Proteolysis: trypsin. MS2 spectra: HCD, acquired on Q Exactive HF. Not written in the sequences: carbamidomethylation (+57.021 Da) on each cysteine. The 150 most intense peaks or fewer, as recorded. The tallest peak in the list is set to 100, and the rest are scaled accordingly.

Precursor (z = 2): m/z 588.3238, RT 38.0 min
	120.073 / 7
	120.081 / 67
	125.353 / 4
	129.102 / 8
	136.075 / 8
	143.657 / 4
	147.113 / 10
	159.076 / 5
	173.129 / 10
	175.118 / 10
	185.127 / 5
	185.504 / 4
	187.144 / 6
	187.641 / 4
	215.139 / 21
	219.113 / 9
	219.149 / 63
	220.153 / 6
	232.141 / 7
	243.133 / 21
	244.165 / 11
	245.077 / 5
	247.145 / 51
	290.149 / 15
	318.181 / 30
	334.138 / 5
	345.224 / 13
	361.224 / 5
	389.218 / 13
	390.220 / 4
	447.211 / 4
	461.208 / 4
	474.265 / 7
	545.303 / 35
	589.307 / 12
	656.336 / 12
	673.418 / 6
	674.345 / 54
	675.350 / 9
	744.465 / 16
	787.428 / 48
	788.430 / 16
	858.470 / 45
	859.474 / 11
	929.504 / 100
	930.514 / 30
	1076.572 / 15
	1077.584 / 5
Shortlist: {"VFAAIEAELGR": "99%"}
Modified residues: none
Formula: C53H86N14O16
Calculated monoisotopic mass: 1174.6346 Da
Mass error: -1.3 ppm
Share of listed intensity explained: 85%
Backbone bonds with an ion: 10 of 10
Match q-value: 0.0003
Measured neutral mass: 1174.633 Da
Order taken from the database: none
Fragment matches: 929.504 (y9); 120.081 (Imm-F); 219.149 (a2); 674.345 (y6); 247.145 (b2); 787.428 (y7); 858.470 (y8); 545.303 (y5); 930.514 (y9 iso1); 318.181 (b3); 243.133 (int(IE)); 215.139 (int(IE-CO)); 788.430 (y7 iso1); 290.149 (int(FAA)); 1076.572 (y10); 389.218 (b4); 345.224 (y3); 656.336 (y6-H2O); 859.474 (y8 iso1); 175.118 (y1); 675.350 (y6 iso1); 219.113 (int(FA)); 232.141 (y2); 474.265 (y4); 220.153 (a2 iso1); 1077.584 (y10 iso1); 185.127 (int(AI)); 361.224 (a4); 390.220 (b4 iso1)